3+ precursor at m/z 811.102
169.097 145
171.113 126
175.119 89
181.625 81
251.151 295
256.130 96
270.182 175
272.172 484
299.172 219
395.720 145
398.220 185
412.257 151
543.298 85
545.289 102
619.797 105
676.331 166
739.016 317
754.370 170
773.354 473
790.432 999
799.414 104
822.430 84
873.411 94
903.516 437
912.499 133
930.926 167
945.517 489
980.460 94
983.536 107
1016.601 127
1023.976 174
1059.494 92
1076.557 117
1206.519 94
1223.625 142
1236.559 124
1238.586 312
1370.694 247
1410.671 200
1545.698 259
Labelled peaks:
y8: 790.432
y8²⁺: 395.720
y9: 903.516
y10: 1016.601
b2: 171.113
b3: 299.172
b4: 412.257
b5: 543.298
b7: 799.414
b8: 912.499
b9: 983.536
Peptide: AVQLMQQIASSNGSILPSTLSASK - strong, 90%
Share of listed intensity explained: 32%; Bonds covered: 10 of 23; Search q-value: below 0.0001

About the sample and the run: Species: Cricetulus griseus. Recorded for this sample: strain: CHO-K1GS (non-antibody producing); material: cell pellet; medium: CD FortiCHO with 4 mM L-glutamine; treatment: cycloheximide before harvest; dose: 100 µg/ml for 5 min; time: 96 h (exponential phase). Peptides were generated by digestion with trypsin. MS2 spectra: HCD, acquired on Orbitrap Eclipse.